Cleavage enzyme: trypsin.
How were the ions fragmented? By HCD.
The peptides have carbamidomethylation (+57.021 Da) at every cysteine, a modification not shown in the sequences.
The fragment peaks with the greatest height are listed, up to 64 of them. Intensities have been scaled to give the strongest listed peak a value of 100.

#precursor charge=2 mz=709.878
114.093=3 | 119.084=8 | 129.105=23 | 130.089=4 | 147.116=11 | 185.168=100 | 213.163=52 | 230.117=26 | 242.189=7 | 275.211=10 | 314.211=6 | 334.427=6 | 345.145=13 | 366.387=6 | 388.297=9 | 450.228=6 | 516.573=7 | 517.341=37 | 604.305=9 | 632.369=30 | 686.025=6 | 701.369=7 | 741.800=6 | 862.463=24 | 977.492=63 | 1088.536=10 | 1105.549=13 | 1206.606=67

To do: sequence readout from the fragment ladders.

Since the precursor at m/z 709.878 has charge 2+, its neutral mass is 1417.741 Da.

The y ladder begins at 19.018 (water plus a proton) and is read from the C-terminus:
y1 147.116: +128.098 = K
y2 275.211: +128.095 = K
y3 388.297: +113.086 = L/I
y4 517.341: +129.044 = E
y5 632.369: +115.028 = tentatively D
y7 862.463: +230.094 = maybe E + T, or M + V; order not shown
y8 977.492: +115.029 = D
y9 1105.549: +128.057 = Q
y10 1206.606: +101.057 = T
Delta (MH+ - last y): 212.14 = maybe L/I + V; order not shown

b series read N-terminus first; origin at a proton (1.007):
b2 213.163: +212.156 = maybe L/I + V; order not shown
b3 314.211: +101.048 = T

So far the sequence reads <212.156>TQD<230.094><115.028>ELKK, with masses in place of the unread parts. I and L are not distinguished.

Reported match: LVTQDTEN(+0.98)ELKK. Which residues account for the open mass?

Gap 212.156 -> LV (212.152)
Gap 230.094 -> TE (230.090)
Gap 115.028 -> N(+0.98) (115.027)
The peptide's calculated mass is 1417.730 Da.

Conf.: 0.99
Peak assignments: [(129.105, "y1-H2O"), (130.089, "y1-NH3"), (147.116, "y1"), (185.168, "a2"), (213.163, "b2"), (230.117, "int(TQ)"), (242.189, "int(LK)"), (275.211, "y2"), (314.211, "b3"), (345.145, "int(TQD)"), (388.297, "y3"), (517.341, "y4"), (632.369, "y5"), (701.369, "precursor-NH3²⁺"), (862.463, "y7"), (977.492, "y8"), (1105.549, "y9"), (1206.606, "y10")]